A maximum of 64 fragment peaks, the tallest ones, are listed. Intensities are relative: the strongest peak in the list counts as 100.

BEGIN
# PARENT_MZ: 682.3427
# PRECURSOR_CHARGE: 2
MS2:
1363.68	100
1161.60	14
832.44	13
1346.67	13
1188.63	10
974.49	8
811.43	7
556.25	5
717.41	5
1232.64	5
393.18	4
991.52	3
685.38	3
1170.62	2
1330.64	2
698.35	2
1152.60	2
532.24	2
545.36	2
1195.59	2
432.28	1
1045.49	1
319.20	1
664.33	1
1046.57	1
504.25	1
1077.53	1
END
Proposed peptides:
#1 MADK(hib)DGDLIATK 90%
Modifications: hydroxyisobutyrylation on K4; Calculated monoisotopic mass: 1362.6701 Da; Share of listed intensity explained: 68%; Bonds covered: 7 of 11; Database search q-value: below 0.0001; Protein's organism: Mus musculus; Measured neutral mass: 1362.671 Da; Residues whose order the peaks leave open: G6-L8, A10-K12
Labelled peaks: parent at 1363.68, y10 at 1161.60, y8 at 832.44, y7 at 717.41, y11 at 1232.64, b4 at 532.24, y4 at 432.28, b9 at 1045.49, y3 at 319.20, y9 at 1046.57, a4 at 504.25

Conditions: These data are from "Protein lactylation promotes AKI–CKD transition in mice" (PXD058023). This one is from Mus musculus. Sample details: material: kidney. Enzyme used for proteolysis: trypsin. The instrument in this experiment was timsTOF Pro. The peak lists were processed by MaxQuant, which moves fragments of known charge to their 1+ m/z.